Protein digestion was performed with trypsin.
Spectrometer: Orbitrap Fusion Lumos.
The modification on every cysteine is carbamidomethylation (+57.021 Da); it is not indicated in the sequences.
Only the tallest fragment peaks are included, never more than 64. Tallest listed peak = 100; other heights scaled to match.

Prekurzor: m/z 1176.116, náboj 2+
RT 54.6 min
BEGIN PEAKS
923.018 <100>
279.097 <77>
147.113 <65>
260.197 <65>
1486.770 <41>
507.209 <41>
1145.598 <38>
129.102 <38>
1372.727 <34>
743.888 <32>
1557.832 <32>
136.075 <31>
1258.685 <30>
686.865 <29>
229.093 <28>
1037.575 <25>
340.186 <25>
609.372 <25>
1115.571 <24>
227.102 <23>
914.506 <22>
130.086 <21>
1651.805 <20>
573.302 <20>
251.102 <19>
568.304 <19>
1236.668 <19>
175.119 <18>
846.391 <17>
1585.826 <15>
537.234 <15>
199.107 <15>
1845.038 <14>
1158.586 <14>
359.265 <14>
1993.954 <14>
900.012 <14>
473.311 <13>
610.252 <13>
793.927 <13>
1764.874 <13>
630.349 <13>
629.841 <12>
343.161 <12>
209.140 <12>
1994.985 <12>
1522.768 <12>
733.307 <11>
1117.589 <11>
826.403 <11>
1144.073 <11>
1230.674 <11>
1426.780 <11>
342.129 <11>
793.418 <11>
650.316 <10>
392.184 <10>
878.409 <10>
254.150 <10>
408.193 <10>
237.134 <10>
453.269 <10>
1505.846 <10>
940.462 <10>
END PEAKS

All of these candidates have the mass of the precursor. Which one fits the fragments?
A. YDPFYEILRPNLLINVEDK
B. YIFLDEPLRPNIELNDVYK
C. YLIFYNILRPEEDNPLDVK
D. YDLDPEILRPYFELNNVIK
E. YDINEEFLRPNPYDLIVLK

Answer: D

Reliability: 99%
Assignments: y1 (147.113), y2 (260.197), y3 (359.265), y4 (473.311), y10 (1236.668), y12 (1505.846), y15 (1845.038), y15++ (923.018), b2 (279.097), b3 (392.184), b4 (507.209), b6 (733.307), b7 (846.391), b9 (1115.571), b12 (1522.768), b13 (1651.805), b13++ (826.403), b14 (1764.874), y1-H2O (129.102), y1-NH3 (130.086), y15-NH3++ (914.506), a2 (251.102), internal-PE-CO (199.107), internal-PE (227.102), internal-NN (229.093), internal-PEI (340.186), internal-DPE (342.129), internal-PYF (408.193), internal-PEIL (453.269), internal-PYFE (537.234), internal-PEILR (609.372), internal-PYFEL (650.316), imm(Y) (136.075)